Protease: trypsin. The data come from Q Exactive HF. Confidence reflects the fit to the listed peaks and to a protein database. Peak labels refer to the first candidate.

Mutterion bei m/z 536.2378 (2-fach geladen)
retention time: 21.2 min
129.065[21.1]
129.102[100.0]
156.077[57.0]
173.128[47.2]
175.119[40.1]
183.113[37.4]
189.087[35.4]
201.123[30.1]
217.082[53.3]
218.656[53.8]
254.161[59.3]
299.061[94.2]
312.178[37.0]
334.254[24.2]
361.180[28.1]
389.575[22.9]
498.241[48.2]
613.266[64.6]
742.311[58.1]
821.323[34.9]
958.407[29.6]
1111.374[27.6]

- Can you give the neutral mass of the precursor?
  Using (m/z − 1.00728) × 2, the mass is 1070.461 Da.

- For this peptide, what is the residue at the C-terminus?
  H, histidine.

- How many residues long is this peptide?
  A total of 9 residues.

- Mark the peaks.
  156.077 -> y1 | 312.178 -> y2 | 498.241 -> y4 | 613.266 -> y5 | 742.311 -> y6 | 201.123 -> b2 | 183.113 -> b2-H2O | 173.128 -> a2

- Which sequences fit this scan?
  LSEEDADRH
Chance of being right: 99%

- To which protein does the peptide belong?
  Gamma interferon inducible lysosomal thiol reductase GILT (ALT_8770, A0AAN4TF26, Aspergillus lentulus), residues 253 to 261 (other genes whose proteins hold it: 2).

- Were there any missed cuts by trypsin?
  Total missed: 1 (after R8).

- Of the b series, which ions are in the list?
  b2.